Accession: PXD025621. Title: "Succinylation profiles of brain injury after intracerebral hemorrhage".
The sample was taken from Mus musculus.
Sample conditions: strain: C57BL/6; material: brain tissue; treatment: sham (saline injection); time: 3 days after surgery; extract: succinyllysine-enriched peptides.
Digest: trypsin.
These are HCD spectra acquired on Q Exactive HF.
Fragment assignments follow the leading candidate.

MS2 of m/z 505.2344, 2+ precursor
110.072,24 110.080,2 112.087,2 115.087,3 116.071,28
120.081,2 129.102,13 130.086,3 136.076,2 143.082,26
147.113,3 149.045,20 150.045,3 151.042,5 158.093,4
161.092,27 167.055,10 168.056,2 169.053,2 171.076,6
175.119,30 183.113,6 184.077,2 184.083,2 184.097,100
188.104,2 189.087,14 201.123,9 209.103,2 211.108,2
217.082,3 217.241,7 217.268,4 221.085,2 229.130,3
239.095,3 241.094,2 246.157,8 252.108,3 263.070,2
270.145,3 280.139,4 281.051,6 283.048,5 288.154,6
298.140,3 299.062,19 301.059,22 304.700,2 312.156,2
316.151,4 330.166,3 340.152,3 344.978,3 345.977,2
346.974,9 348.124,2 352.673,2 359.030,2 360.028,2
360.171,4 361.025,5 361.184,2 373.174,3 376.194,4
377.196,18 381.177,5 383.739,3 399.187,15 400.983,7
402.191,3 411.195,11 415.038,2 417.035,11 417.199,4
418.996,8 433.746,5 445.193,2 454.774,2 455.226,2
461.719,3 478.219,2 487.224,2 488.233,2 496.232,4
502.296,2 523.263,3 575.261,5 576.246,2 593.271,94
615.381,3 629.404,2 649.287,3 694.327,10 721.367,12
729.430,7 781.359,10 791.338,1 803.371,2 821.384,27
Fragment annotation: 175.119 [y1], 246.157 [y2], 377.196 [y3], 593.271 [y5], 821.384 [y6], 411.195 [y6(2+)], 461.719 [y7(2+)], 189.087 [b2], 417.199 [b3], 158.093 [y1-NH3], 229.130 [y2-NH3], 360.171 [y3-NH3], 488.233 [y4-H2O], 575.261 [y5-H2O], 576.246 [y5-NH3], 803.371 [y6-H2O], 402.191 [y6-H2O(2+)], 171.076 [b2-H2O], 399.187 [b3-H2O], 161.092 [a2], 496.232 [prec-H2O(2+)], 348.124 [int SEM], 445.193 [int K[Succinyl]SE], 112.087 [immonium R-NH3]
Match: STK[Succinyl]SEMAR, 99%
Chemical formula: C39H68N12O17S; Calculated mass: 1008.4546 Da; Intensity explained: 36%; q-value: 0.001; Source protein: Neurofilament light polypeptide (Nefl, P08551); Organism: Mus musculus; Neutral mass: 1008.454 Da; Residues whose order the peaks leave open: S4-E5